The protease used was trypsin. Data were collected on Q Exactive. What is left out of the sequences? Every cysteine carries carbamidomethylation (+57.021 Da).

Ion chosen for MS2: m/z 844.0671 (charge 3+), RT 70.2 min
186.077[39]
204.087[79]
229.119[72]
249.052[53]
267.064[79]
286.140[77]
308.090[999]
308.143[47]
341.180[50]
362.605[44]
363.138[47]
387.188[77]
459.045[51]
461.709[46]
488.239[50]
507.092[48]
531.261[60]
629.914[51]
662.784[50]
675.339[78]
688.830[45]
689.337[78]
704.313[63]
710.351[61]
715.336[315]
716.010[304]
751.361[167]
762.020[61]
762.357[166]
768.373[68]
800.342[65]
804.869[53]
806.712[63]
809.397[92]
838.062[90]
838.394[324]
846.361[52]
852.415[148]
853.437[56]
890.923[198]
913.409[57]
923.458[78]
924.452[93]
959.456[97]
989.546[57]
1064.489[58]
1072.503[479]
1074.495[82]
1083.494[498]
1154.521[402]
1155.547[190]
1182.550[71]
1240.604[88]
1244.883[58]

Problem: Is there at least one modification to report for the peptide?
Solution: Modifications to report: none.

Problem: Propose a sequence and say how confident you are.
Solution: LDGTPEHYVINHACATSENVFR (prob. 99%)

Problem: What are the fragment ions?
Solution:
* 229.119 = b2
* 286.140 = b3
* 387.188 = b4
* 688.830 = b12++
* 715.336 = b13-H2O++
* 751.361 = y6
* 809.397 = y14++
* 838.062 = parent-H2O+++
* 838.394 = parent-NH3+++
* 852.415 = y7
* 890.923 = y15++
* 913.409 = b8
* 923.458 = y8
* 959.456 = y16++
* 1072.503 = y18++
* 1083.494 = y9
* 1154.521 = y10